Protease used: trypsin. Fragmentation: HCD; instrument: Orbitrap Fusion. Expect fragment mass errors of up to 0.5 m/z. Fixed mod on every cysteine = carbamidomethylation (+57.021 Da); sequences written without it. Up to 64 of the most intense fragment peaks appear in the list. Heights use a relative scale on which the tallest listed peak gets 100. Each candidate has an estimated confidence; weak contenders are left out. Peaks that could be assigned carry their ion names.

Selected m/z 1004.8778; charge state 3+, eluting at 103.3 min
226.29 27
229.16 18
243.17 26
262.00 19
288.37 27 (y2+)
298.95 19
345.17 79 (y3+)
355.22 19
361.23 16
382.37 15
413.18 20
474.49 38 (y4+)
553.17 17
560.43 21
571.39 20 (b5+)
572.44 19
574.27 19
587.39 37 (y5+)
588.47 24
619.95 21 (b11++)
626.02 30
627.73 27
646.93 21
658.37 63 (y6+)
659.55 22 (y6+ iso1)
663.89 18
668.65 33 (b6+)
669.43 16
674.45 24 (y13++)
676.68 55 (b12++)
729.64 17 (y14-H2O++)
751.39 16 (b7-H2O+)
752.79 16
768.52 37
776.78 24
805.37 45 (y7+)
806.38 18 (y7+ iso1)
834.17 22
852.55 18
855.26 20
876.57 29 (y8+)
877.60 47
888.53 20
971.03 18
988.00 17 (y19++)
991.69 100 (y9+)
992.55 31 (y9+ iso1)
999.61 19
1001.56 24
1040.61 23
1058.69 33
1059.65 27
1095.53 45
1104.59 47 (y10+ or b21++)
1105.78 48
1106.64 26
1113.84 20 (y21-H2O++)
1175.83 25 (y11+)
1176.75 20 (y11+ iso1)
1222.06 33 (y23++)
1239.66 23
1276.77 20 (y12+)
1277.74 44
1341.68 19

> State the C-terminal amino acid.
It is arginine (R).

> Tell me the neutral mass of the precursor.
Computed: 3011.612 Da. Method: (m/z − 1.00728) × 3.

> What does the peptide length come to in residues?
A total of 28 residues.

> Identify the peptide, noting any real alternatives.
LVTWAPTRLEAIDAQATALDAFAIEGIR
Conf.: 99%

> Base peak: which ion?
The ion y9+ gives the peak at m/z 991.69; it corresponds to the last 9 residues (DAFAIEGIR), charge 1+.

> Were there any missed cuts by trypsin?
1 altogether: after R8.

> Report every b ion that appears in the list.
b5, b6, b11 and b12.